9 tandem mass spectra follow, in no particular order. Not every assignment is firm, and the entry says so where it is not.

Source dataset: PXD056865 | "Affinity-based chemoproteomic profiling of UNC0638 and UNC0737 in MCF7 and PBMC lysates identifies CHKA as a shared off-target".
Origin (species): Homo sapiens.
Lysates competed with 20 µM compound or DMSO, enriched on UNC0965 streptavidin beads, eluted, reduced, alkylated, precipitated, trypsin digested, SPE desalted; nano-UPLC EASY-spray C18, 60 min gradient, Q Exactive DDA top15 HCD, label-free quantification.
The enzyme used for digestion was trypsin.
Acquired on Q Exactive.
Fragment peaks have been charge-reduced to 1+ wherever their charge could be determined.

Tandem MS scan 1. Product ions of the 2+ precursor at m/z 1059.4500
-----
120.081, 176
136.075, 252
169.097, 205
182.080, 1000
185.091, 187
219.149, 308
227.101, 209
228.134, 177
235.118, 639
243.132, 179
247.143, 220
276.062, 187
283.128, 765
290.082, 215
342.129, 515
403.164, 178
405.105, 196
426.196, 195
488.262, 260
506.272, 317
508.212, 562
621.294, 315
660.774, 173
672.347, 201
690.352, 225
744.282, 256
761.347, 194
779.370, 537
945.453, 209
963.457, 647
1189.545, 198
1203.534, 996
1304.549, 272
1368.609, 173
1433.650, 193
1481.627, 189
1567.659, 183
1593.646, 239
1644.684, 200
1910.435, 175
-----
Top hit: ASDPHLGTPSPEDC[Carbamidomethyl]ELETY (firm)
Formula: C89H132N22O36S | Species: Homo sapiens | Specificity: one end was not made by the enzyme
Assignments: Y immonium at 136.075, y1 at 182.080, internal PS at 185.091, internal PE at 227.101, internal PH at 235.118, internal EL at 243.132, internal DC[Carbamidomethyl] at 276.062, y2 at 283.128, internal C[Carbamidomethyl]E at 290.082, internal PED at 342.129, internal C[Carbamidomethyl]EL at 403.164, internal EDC[Carbamidomethyl] at 405.105, internal PHLGT at 506.272, b5 at 508.212, b6 at 621.294, internal PEDC[Carbamidomethyl]EL at 744.282, b8-H2O at 761.347, b8 at 779.370, b10-H2O at 945.453, b10 at 963.457, b12 at 1189.545, b13 at 1304.549, b15 at 1593.646

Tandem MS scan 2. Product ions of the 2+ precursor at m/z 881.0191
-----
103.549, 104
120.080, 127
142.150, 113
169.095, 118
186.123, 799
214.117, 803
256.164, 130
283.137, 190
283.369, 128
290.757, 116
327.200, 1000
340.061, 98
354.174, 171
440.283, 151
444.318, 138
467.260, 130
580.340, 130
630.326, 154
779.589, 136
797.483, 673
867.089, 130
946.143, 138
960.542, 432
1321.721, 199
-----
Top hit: NVLLFTLYPNAAIIAK (good)
Formula: C85H137N19O21 | Species: Homo sapiens | Specificity: one end was not made by the enzyme
Assignments: F immonium at 120.080, a2 at 186.123, b2 at 214.117, internal AAI at 256.164, internal PNA at 283.137, b3 at 327.200, internal PNAA at 354.174, b4 at 440.283, y4 at 444.318, internal PNAAI at 467.260, internal PNAAII at 580.340, y8 at 797.483, y9 at 960.542

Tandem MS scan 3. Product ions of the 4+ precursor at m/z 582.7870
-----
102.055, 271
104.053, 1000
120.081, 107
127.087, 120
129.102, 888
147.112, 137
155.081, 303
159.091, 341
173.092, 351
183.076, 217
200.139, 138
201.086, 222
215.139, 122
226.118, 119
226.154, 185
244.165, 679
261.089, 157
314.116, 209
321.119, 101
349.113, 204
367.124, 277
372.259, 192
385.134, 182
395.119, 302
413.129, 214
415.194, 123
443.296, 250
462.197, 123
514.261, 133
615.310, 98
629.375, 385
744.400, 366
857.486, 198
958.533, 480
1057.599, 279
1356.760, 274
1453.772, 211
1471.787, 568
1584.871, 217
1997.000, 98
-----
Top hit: EAMED[Dehydrated]GEIDGNKVTLDWAKPK (tentative) or EAMEDGEID[Dehydrated]GNKVTLDWAKPK (speculative)
The peaks do not settle the modification site.
Assignments (first sequence): a1 at 102.055, M immonium at 104.053, y1-H2O at 129.102, y1 at 147.112, W immonium at 159.091, a2 at 173.092, b2-H2O at 183.076, internal AK at 200.139, b2 at 201.086, internal TL at 215.139, y2-H2O at 226.154, y2 at 244.165, internal ME at 261.089, b3-H2O at 314.116, y3 at 372.259, internal ED[Dehydrated]GE at 413.129, internal LDW at 415.194, y4 at 443.296, y5 at 629.375, y6 at 744.400, y7 at 857.486, y8 at 958.533, y9 at 1057.599, y12 at 1356.760, y13-H2O at 1453.772, y13 at 1471.787, y14 at 1584.871, y18 at 1997.000

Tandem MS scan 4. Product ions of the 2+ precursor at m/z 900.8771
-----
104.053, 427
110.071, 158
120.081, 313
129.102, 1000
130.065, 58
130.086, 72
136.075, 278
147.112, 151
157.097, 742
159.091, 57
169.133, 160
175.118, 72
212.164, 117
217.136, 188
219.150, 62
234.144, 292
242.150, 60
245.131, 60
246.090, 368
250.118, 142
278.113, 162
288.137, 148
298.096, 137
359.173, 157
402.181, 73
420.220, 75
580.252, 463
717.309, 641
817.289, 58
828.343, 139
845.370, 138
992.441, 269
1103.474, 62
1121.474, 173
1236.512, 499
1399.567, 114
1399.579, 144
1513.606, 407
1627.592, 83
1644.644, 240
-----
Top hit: [Carbamyl]-IMNYDEFQHC[Carbamidomethyl]WSK (good)
Formula: C79H109N21O24S2 | Species: Homo sapiens
Assignments: M immonium at 104.053, H immonium at 110.071, F immonium at 120.081, a1 at 129.102, y1-NH3 at 130.086, Y immonium at 136.075, y1 at 147.112, b1 at 157.097, W immonium at 159.091, y2 at 234.144, internal MN at 246.090, internal NY-CO at 250.118, internal NY at 278.113, b2 at 288.137, internal HC[Carbamidomethyl] at 298.096, b3 at 402.181, y3 at 420.220, y4 at 580.252, y5 at 717.309, y6-NH3 at 828.343, y6 at 845.370, y7 at 992.441, y8-H2O at 1103.474, y8 at 1121.474, y9 at 1236.512, y10 at 1399.579, y11 at 1513.606, y12 at 1644.644

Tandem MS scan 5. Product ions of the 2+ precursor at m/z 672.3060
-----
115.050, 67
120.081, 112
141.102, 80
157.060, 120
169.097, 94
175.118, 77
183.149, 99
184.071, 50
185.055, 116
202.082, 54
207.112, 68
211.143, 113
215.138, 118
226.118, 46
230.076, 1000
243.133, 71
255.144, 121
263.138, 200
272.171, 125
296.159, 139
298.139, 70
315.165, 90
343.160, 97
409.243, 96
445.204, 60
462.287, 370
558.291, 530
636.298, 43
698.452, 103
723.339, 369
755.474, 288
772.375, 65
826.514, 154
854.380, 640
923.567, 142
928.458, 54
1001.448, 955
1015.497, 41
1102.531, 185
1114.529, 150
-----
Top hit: NN[Deamidated]IFMSNSYPR (fair) or N[Deamidated]NIFMSNSYPR (speculative)
The peaks do not settle the modification site.
Species: Homo sapiens
Assignments (first sequence): F immonium at 120.081, y1 at 175.118, a2 at 202.082, b2 at 230.076, y2-NH3 at 255.144, y2 at 272.171, a3 at 315.165, b3 at 343.160, y6 at 723.339, y7 at 854.380, y8 at 1001.448, y9 at 1114.529

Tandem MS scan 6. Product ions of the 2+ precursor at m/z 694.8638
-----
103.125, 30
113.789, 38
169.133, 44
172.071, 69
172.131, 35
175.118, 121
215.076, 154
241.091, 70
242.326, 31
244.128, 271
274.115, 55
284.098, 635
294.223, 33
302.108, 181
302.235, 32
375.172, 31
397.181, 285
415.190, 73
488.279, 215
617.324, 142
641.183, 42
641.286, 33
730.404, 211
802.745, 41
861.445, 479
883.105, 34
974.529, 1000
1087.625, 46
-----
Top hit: [Carbamyl]-GNSIIMLEALER (good)
Formula: C58H101N17O20S
Assignments: y1 at 175.118, b2 at 215.076, a3 at 274.115, b3-H2O at 284.098, b3 at 302.108, b4-H2O at 397.181, b4 at 415.190, y4 at 488.279, y5 at 617.324, y6 at 730.404, y7 at 861.445, y8 at 974.529

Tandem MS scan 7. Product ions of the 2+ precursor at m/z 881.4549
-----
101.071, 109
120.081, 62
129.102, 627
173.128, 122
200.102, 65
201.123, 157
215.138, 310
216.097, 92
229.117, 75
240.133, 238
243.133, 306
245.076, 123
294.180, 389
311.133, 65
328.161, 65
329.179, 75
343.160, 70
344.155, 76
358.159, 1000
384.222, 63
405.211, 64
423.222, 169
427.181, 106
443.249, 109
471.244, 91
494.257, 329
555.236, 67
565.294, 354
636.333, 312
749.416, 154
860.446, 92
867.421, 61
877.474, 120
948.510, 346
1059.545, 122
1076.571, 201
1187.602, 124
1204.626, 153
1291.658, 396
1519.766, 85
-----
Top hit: IEDLSQQAQLAAAEKF (firm)
Formula: C77H124N20O27 | Species: Homo sapiens | Specificity: one end was not made by the enzyme
Assignments: Q immonium at 101.071, F immonium at 120.081, internal LS-CO at 173.128, internal QA at 200.102, internal LS at 201.123, a2 at 215.138, internal SQ at 216.097, internal DL at 229.117, b2 at 243.133, internal ED at 245.076, y2 at 294.180, internal QQA at 328.161, internal LSQ at 329.179, internal AAAE at 343.160, internal SQQ at 344.155, b3 at 358.159, internal AQLA at 384.222, y3-H2O at 405.211, y3 at 423.222, a4 at 443.249, b4 at 471.244, y4 at 494.257, y5 at 565.294, y6 at 636.333, y7 at 749.416, y8-NH3 at 860.446, b8-H2O at 867.421, y8 at 877.474, y9 at 948.510, y10-NH3 at 1059.545, y10 at 1076.571, y11-NH3 at 1187.602, y11 at 1204.626, y12 at 1291.658, y14 at 1519.766

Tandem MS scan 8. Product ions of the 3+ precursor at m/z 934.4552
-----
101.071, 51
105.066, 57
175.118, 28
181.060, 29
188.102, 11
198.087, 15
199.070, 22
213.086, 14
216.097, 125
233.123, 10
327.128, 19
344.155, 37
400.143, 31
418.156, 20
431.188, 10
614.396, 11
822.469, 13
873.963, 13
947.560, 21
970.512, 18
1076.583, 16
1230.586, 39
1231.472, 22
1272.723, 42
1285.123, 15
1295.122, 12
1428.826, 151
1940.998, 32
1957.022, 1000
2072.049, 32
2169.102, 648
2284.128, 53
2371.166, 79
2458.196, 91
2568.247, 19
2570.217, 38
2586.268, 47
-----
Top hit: SQQSSDPDPNCVDRPVEGYLAVAVVR (good)
Formula: C118H189N35O42S | Species: Homo sapiens
Assignments: Q immonium at 101.071, y1 at 175.118, a2 at 188.102, b2-H2O at 198.087, b2-NH3 at 199.070, internal DP at 213.086, b2 at 216.097, b3-NH3 at 327.128, b3 at 344.155, internal QSSD at 418.156, b4 at 431.188, y6 at 614.396, y9 at 947.560, y12 at 1272.723, y24-NH3^2 at 1285.123, y13 at 1428.826, y18 at 1957.022, y19 at 2072.049, y20 at 2169.102, y21 at 2284.128, y22 at 2371.166, y23 at 2458.196, y24-H2O at 2568.247, y24 at 2586.268

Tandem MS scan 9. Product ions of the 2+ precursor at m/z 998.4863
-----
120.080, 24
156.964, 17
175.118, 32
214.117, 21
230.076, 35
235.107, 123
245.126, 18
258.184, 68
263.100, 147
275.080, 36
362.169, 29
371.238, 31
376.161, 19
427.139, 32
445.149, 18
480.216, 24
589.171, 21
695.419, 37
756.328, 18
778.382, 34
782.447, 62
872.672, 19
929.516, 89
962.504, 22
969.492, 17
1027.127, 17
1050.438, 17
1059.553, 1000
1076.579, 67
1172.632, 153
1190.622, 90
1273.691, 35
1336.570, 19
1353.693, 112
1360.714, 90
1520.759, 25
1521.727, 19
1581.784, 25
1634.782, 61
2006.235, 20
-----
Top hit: DFVNC[Carbamidomethyl]STLPALNLASW[Dioxidation]R (good)
Formula: C87H134N24O28S | Species: Homo sapiens
Assignments: F immonium at 120.080, y1 at 175.118, internal VN at 214.117, a2 at 235.107, b2 at 263.100, internal NC[Carbamidomethyl] at 275.080, b3 at 362.169, y2-NH3 at 376.161, y3 at 480.216, y6 at 778.382, y8 at 962.504, y9 at 1059.553, y10 at 1172.632, y11 at 1273.691, y12 at 1360.714, y13 at 1520.759, y14 at 1634.782